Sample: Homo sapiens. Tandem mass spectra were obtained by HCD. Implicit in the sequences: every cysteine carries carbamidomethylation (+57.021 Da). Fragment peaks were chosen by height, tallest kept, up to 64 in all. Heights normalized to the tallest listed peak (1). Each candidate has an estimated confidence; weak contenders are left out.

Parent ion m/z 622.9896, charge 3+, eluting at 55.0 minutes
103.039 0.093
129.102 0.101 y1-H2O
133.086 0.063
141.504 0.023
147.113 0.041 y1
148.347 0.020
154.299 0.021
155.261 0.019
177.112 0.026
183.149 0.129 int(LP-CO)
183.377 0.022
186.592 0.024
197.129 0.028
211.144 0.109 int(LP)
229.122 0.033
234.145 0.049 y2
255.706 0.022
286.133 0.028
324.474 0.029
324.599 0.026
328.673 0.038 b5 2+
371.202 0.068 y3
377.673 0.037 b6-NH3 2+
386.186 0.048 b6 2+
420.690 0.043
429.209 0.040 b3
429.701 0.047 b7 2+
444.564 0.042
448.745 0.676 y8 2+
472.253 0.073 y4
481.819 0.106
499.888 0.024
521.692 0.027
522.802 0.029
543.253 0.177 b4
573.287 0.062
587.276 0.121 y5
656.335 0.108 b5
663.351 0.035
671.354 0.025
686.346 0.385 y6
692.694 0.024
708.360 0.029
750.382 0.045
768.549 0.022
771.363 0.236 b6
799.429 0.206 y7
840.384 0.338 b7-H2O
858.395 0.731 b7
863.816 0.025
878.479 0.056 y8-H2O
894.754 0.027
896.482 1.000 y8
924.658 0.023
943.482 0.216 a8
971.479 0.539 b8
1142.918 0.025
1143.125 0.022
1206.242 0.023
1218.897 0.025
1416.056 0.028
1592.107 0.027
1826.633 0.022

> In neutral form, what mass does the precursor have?
That works out to 1865.947 Da: (m/z − 1.00728) × 3.

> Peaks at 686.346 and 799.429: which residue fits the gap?
The gap equals 113.083 and corresponds to leucine or isoleucine (L/I), which has a residue mass of 113.084.

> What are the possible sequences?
{"[Acetyl]-RETNLDSLPLVDTHSK": "99%"}

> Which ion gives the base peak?
What appears at m/z 896.482 is y8, namely the last 8 residues (PLVDTHSK), charge 1+.